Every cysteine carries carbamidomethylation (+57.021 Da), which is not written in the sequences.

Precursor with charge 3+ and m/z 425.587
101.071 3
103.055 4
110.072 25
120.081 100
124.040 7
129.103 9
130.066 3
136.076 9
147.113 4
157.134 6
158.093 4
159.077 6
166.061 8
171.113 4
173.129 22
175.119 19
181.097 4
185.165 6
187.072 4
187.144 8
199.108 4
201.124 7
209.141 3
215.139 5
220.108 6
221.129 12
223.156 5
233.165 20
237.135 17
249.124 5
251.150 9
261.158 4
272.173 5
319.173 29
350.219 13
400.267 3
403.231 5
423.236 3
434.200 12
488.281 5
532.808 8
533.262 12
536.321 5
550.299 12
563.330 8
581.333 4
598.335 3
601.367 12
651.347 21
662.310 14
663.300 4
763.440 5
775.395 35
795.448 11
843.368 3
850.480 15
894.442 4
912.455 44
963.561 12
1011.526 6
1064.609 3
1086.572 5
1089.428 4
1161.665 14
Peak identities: 175.119 [y1] | 272.173 [y2] | 400.267 [y3] | 563.330 [y4] | 763.440 [y6] | 850.480 [y7] | 963.561 [y8] | 1064.609 [y9] | 532.808 [y9^2] | 1161.665 [y10] | 581.333 [y10^2] | 158.093 [y1-NH3] | 136.076 [imm(Y)]
Top hit: IPTLSSLYKPR
ID confidence: 99%
Modified residues: none; Elemental formula: C59H99N15O16; Matched intensity: 16%; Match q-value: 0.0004; Protein's organism: Trypanosoma brucei; Precursor neutral mass: 1273.739 Da

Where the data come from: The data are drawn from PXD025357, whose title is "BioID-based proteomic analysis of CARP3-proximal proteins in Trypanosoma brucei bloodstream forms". The sample was obtained from Trypanosoma brucei. Sample details: material: cells; time: bloodstream form. The protease here was trypsin. The peptides were measured on Q Exactive. These are deconvoluted peaks, so an ion of higher charge, the precursor included, can appear at its 1+ m/z.